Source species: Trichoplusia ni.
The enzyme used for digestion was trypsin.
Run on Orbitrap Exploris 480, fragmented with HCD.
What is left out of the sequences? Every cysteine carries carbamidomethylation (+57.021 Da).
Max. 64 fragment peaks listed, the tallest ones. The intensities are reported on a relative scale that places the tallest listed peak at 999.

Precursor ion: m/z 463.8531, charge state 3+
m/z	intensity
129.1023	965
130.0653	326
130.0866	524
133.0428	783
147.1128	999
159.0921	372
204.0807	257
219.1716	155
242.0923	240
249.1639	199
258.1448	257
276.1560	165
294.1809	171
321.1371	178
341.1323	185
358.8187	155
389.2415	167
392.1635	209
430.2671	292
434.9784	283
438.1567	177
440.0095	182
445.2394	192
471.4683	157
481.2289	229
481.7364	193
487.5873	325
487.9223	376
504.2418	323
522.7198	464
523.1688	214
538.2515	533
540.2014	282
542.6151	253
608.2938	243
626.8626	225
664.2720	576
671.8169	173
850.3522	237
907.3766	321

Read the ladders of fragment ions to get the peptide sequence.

Converting the precursor at m/z 463.8531 (3+) to neutral mass gives 1388.537 Da.

From the C-terminus, the y series, with water plus one proton (19.018) as its origin:
y1 147.1128: +128.0950 = K
y2 276.1560: +129.0432 = E
y4 504.2418: +228.0858 = maybe M + P, or N + N; order not shown
y5 664.2720: +160.0302 = C(+57.02)
y6 850.3522: +186.0802 = W
y7 907.3766: +57.0244 = G
Step from the final y ion to the whole peptide (MH+): 482.17 = a stretch that the mass alone does not identify

Putting the steps together: <gap 482.17>GWC<gap 228.0858>EK. This is not a full sequence.

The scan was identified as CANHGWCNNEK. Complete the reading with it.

482.17: C[Carbamidomethyl]ANH, 482.170 by calculation
228.0858: NN, 228.086 by calculation
Whole peptide: calculated 1388.535 Da, measured 1388.537.

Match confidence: confident, 99%
Ion assignments: y1-H2O (129.10), y1-NH3 (130.09), a1 (133.04), y1 (147.11), W immonium (159.09), a2 (204.08), b4^2+ (242.09), y2-H2O (258.14), y2 (276.16), y4 (504.24), y8^2+ (522.72), b5-NH3 (523.17), b5 (540.20), y5 (664.27), y6 (850.35), y7 (907.38)